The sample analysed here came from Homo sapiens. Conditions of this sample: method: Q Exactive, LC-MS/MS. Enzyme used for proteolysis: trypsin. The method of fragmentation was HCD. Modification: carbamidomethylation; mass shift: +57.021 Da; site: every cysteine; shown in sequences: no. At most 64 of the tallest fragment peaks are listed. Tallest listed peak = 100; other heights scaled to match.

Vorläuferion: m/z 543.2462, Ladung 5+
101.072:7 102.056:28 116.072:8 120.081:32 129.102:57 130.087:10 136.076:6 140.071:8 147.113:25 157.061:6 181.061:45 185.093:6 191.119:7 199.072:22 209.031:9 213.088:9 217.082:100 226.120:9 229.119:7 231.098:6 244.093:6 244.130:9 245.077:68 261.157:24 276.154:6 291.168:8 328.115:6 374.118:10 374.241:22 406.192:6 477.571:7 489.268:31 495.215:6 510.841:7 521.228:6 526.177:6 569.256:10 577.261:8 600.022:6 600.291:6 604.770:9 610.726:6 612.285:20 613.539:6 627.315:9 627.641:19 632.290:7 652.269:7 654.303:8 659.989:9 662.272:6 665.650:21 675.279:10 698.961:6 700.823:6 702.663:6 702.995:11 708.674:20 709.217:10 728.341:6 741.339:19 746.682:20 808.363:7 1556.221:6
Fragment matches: 217.082 -> a2 | 245.077 -> b2 | 129.102 -> y1-H2O | 489.268 -> y4 | 102.056 -> imm(E) | 147.113 -> y1 | 261.157 -> y2 | 374.241 -> y3 | 665.650 -> y17+++ | 746.682 -> y19+++ | 612.285 -> y10++ | 708.674 -> y18+++ | 130.087 -> y1-NH3 | 374.118 -> b3 | 244.130 -> y2-NH3 | 213.088 -> internal ET-H2O | 627.315 -> y16+++ | 229.119 -> internal DL | 101.072 -> imm(Q) | 244.093 -> internal NE | 231.098 -> internal ET
Proposed peptide: DEETNEDSGRDLKPHEDQQDINK, 0.99
Elemental formula: C108H170N34O48
Theoretical neutral mass: 2711.1907 Da
Precursor mass error: +1.5 ppm
Matched intensity: 56%
From protein: Erbin (ERBIN, Q96RT1)
Location: 507-529
Organism: Homo sapiens
Order not shown by the fragments: D1-E2, S8-K13, P14-Q19